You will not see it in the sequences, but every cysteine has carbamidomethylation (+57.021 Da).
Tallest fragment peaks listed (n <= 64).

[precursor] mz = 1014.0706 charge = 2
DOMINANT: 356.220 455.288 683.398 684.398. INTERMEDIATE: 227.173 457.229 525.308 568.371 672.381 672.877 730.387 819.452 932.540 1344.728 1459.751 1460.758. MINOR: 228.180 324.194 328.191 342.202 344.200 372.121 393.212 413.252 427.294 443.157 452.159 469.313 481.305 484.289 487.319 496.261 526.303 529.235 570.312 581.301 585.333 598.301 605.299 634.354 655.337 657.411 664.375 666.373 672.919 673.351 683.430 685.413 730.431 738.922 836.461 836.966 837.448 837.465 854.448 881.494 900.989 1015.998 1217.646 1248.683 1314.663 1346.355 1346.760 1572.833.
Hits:
- IIEVLDPDTVIFFQLHK (firm, 99%)
Molecular formula: C97H151N21O26
Mass error: +6.3 ppm
Bonds covered: 9 of 16
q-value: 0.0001
Measured neutral mass: 2026.127 Da
Order not shown by the fragments: P7-V10, Q14-K17
Matched peaks: y4 (525.308) | y5 (672.381) | y6 (819.452) | y7 (932.540) | y11 (1344.728) | y11++ (672.877) | y12 (1459.751) | y12++ (730.387) | y13 (1572.833) | y14++ (836.461) | y15++ (900.989) | b2 (227.173) | b3 (356.220) | b4 (455.288) | b5 (568.371) | b6 (683.398) | a4 (427.294) | internal-IEV-H2O (324.194) | internal-IEV (342.202) | internal-EVLD (457.229) | y14++ iso1 (836.966) | y14++ iso2 (837.465) | y12 iso1 (1460.758)

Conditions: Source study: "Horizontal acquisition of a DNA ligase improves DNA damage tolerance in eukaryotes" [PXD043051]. Sample from Adineta vaga. The sample: material: whole animal soluble protein extract. enzyme=trypsin. The instrument used was timsTOF Pro.